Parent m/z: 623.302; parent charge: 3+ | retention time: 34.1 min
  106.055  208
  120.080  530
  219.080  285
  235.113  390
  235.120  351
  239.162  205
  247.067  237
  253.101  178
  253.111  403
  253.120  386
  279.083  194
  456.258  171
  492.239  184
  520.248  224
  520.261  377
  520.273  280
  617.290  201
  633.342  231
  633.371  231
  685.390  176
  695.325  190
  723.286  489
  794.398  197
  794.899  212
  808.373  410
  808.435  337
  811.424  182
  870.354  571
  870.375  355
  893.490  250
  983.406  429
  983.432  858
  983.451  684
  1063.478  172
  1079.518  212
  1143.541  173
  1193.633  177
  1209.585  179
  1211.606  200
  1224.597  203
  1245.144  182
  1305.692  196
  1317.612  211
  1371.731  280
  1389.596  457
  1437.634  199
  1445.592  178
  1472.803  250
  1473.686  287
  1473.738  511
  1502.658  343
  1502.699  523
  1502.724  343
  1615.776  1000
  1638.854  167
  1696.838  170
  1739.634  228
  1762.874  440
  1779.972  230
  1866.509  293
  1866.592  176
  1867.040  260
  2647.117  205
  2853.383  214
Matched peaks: y2 +FS = 253.120 | y13(2+) = 811.424 | b2 +DM = 247.067 | b6 = 723.286 | b7 +F = 870.354 | b8 +I = 983.432 | b8(2+) = 492.239 | b11 +KM[Oxidation]M = 1389.596 | b11(2+) = 695.325 | b12 +I = 1502.699 | b13 +I = 1615.776 | b13(2+) = 808.373 | b14 +F = 1762.874 | y2-H2O = 235.113 | a2 = 219.080 | parent-H2O(3+) = 617.290 | int. IKM[Oxidation]M = 520.261 | imm. F = 120.080
Candidate peptides:
- DMPHNQFIKM[Oxidation]MIIFS 65%
- DMPHNQFIKMM[Oxidation]IIFS 35%
The peaks do not settle the modification site.
Source protein: Lysosomal-associated transmembrane protein 5 (LAPTM5, Q13571) | Position in protein: 178-192

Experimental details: Organism(s): Homo sapiens. Peptides analyzed as is, no protease digest. MS used: TripleTOF 5600.